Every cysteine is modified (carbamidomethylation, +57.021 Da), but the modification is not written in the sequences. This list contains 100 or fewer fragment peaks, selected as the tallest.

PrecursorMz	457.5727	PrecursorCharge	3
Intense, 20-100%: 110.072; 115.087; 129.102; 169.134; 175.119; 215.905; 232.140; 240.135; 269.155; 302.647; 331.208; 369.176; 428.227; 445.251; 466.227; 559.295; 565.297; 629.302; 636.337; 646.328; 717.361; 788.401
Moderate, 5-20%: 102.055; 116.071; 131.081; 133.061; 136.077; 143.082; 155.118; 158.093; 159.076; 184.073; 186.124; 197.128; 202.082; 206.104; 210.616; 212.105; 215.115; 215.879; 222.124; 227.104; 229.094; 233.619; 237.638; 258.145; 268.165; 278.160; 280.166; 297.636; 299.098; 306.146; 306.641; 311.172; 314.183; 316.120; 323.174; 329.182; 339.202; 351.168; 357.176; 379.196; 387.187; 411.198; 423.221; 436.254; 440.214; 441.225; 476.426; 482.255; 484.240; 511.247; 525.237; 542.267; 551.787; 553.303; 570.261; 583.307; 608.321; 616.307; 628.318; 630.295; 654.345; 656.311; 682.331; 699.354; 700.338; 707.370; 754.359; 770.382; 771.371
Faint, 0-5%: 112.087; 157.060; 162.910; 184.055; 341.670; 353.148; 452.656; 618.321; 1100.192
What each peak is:
mz,ion
646.328,y6
232.140,y2
559.295,y5
445.251,y4
331.208,y3
240.135,b2-H2O
717.361,y7
115.087,internal-AA-CO
629.302,y6-NH3
788.401,y8
175.119,y1
369.176,b3-H2O
169.134,internal-PV-CO
636.337,b6-H2O
565.297,b5-H2O
428.227,y4-NH3
466.227,b4-H2O
771.371,y8-NH3
202.082,internal-SN
387.187,b3
258.145,b2
700.338,y7-NH3
268.165,internal-PVA
329.182,internal-VAAS
654.345,b6
197.128,internal-PV
542.267,y5-NH3
583.307,b5
158.093,y1-NH3
159.076,internal-AS
143.082,internal-AA
102.055,a1
215.115,y2-NH3
339.202,internal-PVAA
707.370,b7-H2O
484.240,b4
229.094,internal-NN
314.183,y3-NH3
628.318,y6-H2O
131.081,internal-AS-CO
699.354,y7-H2O
184.073,internal-SN-H2O
227.104,internal-EP
233.619,b4-H2O 2+
112.087,imm R-NH3
Best match: EKEPVAASNNVGR
Certainty: very strong, 99%
Mods: none | Formula: C56H95N19O21 | Theoretical neutral mass: 1369.6950 Da | Protein match: Spectrin alpha actinin (EmuJ_000151600, A0A087VZH0) | Protein positions: 818-830 | Residues the ladder does not order: E1-K2

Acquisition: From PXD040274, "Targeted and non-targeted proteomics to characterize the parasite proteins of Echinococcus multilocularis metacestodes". The analysed material came from Echinococcus multilocularis. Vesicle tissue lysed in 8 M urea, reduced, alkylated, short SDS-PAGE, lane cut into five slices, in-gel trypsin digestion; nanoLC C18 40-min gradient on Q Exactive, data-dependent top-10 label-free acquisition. Experimental condition: material: metacestode vesicle tissue; method: nanoLC C18, Q Exactive, data-dependent label-free. Proteins were subjected to digestion with trypsin. The fragmentation method was HCD.